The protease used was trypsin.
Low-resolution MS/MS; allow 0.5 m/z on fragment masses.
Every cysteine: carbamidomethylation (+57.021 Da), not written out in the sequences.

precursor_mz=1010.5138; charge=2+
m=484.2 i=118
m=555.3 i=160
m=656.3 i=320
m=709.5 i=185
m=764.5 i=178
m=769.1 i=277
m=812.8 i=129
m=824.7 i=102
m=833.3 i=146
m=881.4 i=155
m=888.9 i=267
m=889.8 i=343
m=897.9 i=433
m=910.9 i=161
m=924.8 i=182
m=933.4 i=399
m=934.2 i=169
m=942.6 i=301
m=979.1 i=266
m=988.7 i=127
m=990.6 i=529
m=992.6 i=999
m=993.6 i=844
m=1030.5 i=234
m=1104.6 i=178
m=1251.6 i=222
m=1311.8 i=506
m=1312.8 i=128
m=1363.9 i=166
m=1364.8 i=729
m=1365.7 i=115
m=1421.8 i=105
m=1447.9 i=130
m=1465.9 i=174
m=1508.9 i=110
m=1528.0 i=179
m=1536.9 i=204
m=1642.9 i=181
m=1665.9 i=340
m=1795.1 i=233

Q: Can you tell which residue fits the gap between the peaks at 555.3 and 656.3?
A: A difference of 101.0 is observed; it matches threonine (T), residue mass 101.0.

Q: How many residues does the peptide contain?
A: Length: 17 residues.

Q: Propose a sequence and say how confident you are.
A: IQK(+8.01)DTDR(+10.01)DNFLTAEEAK(+8.01)
Confidence: firm, 99%
Next best: none

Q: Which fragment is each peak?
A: b11 at 1364.8 | b8 at 990.6 | y11 at 1311.8 | b15++ at 897.9 | b16++ at 933.4 | y15++ at 889.8 | b14 at 1665.9 | y6 at 656.3 | b13++ at 769.1 | y9 at 1030.5 | b15 at 1795.1 | b10 at 1251.6 | b13 at 1536.9 | b6 at 709.5 | y14 at 1642.9 | y13 at 1528.0 | y13++ at 764.5 | b9 at 1104.6 | b12 at 1465.9 | y5 at 555.3 | b12-H2O at 1447.9 | y11 iso1 at 1312.8 | y4 at 484.2 | b11 iso1 at 1365.7 | a13 at 1508.9

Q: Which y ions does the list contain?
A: y4, y5, y6, y9, y11, y13, y14 and y15.